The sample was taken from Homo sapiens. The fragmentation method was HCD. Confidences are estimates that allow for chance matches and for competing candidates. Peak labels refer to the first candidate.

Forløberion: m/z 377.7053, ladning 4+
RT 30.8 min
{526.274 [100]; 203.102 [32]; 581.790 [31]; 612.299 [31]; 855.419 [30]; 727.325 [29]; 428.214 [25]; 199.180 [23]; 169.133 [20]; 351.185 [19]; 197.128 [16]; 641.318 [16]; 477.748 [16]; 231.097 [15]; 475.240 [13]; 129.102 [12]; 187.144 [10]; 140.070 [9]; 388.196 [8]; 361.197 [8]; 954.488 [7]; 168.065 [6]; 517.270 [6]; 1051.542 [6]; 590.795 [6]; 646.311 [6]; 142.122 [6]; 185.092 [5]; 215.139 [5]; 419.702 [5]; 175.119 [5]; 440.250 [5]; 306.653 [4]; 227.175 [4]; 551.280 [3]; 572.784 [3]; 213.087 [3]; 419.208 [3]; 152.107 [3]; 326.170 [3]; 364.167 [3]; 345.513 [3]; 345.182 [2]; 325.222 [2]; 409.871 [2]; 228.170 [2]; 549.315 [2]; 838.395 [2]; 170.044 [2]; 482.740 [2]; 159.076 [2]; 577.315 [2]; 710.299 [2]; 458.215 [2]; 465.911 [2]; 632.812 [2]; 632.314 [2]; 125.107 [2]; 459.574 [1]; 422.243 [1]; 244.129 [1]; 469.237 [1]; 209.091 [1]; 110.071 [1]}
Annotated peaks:
526.274  y8++
203.102  int TE-CO
581.790  y9-H2O++
612.299  y4
855.419  y6
727.325  y5
428.214  y6++
199.180  a2
169.133  int PV-CO
351.185  y8+++
197.128  int PV
641.318  y10++
477.748  y7++
231.097  int TE
475.240  y3
187.144  int LT-CO
361.197  y2
954.488  y7
517.270  y8-H2O++
1051.542  y8
590.795  y9++
215.139  int LT
419.702  y6-NH3++
175.119  y1
440.250  int PVKD
306.653  y4++
227.175  b2
213.087  int TE-H2O
419.208  y6-H2O++
326.170  int EPV
364.167  y5++
325.222  int PVK
228.170  int VK
838.395  y6-NH3
710.299  y5-NH3
458.215  y3-NH3
632.812  y10-NH3++
632.314  y10-H2O++
244.129  int KD
469.237  y7-NH3++
110.071  immonium H
Match: LLTEPVKDHNWR
Assignment confidence: 99%
PTMs: none; Theoretical neutral mass: 1506.7943 Da; Share of listed intensity explained: 86%; Bonds covered: 10 of 11; Protein match: Tripartite motif-containing protein 16 (TRIM16, O95361); Residues the ladder does not order: none